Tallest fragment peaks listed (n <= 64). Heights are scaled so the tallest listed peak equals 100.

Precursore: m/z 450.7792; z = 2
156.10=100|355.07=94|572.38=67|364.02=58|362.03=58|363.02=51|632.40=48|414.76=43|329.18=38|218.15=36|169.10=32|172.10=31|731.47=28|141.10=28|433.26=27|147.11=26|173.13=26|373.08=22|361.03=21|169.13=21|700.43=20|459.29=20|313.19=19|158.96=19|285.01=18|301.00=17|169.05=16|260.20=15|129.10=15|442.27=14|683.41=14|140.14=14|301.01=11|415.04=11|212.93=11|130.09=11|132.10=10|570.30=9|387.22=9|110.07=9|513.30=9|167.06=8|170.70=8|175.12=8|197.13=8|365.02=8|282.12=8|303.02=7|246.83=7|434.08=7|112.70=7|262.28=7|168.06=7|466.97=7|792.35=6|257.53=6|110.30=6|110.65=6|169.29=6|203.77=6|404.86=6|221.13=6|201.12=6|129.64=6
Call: K(+72.02)QLAQIK 0.90
Modifications: lactylation on K1
Molecular formula: C40H73N11O12
Precursor error: -0.2 ppm
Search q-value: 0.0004
Residues the ladder does not order: none
Ion assignments:
- 129.10: y1-H2O
- 130.09: y1-NH3
- 147.11: y1
- 173.13: a1
- 260.20: y2
- 329.18: b2
- 442.27: b3
- 459.29: y4
- 513.30: b4
- 572.38: y5
- 683.41: y6-NH3
- 700.43: y6

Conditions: The sample derives from Frankliniella sp. BIOUG14947-G11. Cleavage enzyme: trypsin. Setup: Q Exactive HF, HCD.